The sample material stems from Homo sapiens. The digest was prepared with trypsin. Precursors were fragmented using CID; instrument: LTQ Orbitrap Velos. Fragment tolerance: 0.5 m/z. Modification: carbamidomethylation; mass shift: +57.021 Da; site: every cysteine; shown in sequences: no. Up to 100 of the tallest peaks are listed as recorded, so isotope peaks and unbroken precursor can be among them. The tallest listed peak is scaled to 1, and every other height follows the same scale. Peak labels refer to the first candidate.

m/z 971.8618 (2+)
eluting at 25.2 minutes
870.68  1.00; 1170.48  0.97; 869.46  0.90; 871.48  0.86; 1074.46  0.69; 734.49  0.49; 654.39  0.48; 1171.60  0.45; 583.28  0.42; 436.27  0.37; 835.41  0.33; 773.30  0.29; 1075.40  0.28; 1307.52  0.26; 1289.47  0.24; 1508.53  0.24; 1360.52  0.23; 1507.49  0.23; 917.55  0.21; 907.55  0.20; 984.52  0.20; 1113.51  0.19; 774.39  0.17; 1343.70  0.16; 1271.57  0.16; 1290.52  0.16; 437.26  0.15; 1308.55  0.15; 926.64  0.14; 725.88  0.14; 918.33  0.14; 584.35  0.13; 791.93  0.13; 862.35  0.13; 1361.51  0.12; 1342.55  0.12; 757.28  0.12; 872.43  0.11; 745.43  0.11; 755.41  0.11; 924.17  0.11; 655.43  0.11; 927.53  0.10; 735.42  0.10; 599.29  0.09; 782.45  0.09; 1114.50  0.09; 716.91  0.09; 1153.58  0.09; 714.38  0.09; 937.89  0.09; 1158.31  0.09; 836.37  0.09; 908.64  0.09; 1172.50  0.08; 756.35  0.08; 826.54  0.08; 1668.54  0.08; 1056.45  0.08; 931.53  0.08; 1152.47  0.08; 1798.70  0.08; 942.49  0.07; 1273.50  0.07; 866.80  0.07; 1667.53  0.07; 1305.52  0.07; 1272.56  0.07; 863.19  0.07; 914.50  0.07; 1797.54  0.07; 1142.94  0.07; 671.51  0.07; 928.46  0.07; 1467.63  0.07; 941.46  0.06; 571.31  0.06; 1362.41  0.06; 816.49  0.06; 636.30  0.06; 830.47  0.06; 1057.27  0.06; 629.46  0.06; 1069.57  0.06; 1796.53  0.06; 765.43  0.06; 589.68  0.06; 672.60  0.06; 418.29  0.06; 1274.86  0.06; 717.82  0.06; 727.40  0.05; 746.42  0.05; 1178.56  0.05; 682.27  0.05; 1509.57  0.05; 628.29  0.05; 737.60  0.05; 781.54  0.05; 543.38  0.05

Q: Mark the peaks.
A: [(418.29, "y3-H2O"), (436.27, "y3"), (437.26, "y3+i"), (583.28, "y4"), (584.35, "y4+i"), (654.39, "y5"), (655.43, "y5+i"), (734.49, "y12^2"), (755.41, "b7-H2O"), (765.43, "y6-NH3"), (773.30, "b7"), (774.39, "b7+i"), (782.45, "y6"), (791.93, "y13^2"), (830.47, "b8"), (835.41, "y14^2"), (869.46, "y7"), (870.68, "y15^2"), (941.46, "b9-H2O"), (984.52, "y8"), (1056.45, "b10-H2O"), (1057.27, "b10-H2O+i"), (1074.46, "b10"), (1075.40, "b10+i"), (1113.51, "y9"), (1114.50, "y9+i"), (1152.47, "y10-H2O"), (1153.58, "y10-NH3"), (1170.48, "y10"), (1171.60, "y10+i"), (1289.47, "b12"), (1307.52, "y11"), (1308.55, "y11+i"), (1342.55, "b13-H2O"), (1360.52, "b13"), (1361.51, "b13+i"), (1467.63, "y12"), (1507.49, "b14"), (1508.53, "b14+i"), (1667.53, "b15"), (1668.54, "b15+i"), (1796.53, "b16"), (1797.54, "b16+i")]

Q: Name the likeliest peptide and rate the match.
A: SDASDCHGEDSQAFCEK - near certain

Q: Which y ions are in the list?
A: y3, y4, y5, y6, y7, y8, y9, y10, y11, y12, y13, y14 and y15.